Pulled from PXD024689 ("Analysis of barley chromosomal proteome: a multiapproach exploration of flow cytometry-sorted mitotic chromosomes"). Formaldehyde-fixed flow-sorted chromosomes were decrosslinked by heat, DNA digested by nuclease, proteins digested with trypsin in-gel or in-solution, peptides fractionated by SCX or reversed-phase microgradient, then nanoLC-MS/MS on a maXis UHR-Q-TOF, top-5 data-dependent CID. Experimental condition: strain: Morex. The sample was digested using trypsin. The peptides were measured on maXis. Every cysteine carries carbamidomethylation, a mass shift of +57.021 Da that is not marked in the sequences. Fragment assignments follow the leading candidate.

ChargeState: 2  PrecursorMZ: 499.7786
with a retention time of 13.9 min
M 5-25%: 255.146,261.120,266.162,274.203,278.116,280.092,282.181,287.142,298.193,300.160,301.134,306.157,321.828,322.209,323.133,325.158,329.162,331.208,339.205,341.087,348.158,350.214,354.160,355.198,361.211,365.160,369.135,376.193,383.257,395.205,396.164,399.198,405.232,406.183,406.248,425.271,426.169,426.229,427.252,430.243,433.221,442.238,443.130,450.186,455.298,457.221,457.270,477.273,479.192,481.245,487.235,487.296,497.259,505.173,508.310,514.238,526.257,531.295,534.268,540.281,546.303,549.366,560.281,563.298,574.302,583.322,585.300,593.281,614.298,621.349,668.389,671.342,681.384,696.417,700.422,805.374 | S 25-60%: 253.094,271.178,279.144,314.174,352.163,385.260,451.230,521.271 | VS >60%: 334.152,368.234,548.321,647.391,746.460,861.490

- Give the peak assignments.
  y3 +PIR: 385.260
y4 +Y: 548.321
y5 +V: 647.391
y6 +V: 746.460
y7 +D: 861.490
b2 +HD: 253.094
b3 +V: 352.163
b4 +V: 451.230
b5 +Y: 614.298
y2-NH3: 271.178
y3-NH3: 368.234
y4-NH3: 531.295
b3-H2O: 334.152
b4-H2O: 433.221
internal DVV: 314.174

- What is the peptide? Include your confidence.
  HDVVYPIR (99%)

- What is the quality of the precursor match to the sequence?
  Using the theoretical m/z of 499.7745, one obtains an error of +8.1 ppm.